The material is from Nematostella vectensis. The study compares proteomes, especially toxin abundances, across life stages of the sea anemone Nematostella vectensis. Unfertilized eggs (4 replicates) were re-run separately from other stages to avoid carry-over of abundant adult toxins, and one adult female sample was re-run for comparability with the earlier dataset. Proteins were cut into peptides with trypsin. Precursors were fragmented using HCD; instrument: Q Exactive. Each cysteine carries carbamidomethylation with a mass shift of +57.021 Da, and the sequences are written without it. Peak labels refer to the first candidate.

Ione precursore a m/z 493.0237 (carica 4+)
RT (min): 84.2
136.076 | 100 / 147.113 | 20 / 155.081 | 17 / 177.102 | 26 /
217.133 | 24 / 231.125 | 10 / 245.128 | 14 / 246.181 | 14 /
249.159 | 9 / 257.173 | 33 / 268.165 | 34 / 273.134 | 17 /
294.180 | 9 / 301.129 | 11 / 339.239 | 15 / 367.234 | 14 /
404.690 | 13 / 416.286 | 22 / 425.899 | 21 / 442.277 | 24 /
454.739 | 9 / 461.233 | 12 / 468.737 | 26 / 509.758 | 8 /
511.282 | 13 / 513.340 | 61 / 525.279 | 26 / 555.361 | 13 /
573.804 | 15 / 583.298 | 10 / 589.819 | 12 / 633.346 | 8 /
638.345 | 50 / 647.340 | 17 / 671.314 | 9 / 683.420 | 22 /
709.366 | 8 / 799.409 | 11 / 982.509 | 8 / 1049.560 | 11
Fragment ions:
| m/z | ion |
|---|---|
| 147.113 | y1 +K |
| 246.181 | y2 +V |
| 416.286 | y4 +GL |
| 513.340 | y5 +P |
| 257.173 | y5^2 |
| 799.409 | b7 |
| 468.737 | b8^2 +H |
| 1049.560 | b9 +L |
| 525.279 | b9^2 |
| 573.804 | b10^2 +P |
| 647.340 | b11^2 +F |
| 155.081 | int PG |
| 217.133 | int PF-CO |
| 245.128 | int PF |
| 268.165 | int PGL |
| 273.134 | int HY-CO |
| 301.129 | int HY |
| 367.234 | int PGLV |
| 136.076 | imm. Y |
Likeliest peptide: KHYADLAHLPFYPGLVK
Estimated probability: 0.99
Other possibilities: -
Modifications: none; Monoisotopic mass: 1968.0622 Da; Error: +1.8 ppm; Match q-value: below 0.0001; Stretches of unproven order: K1-A7, G14-L15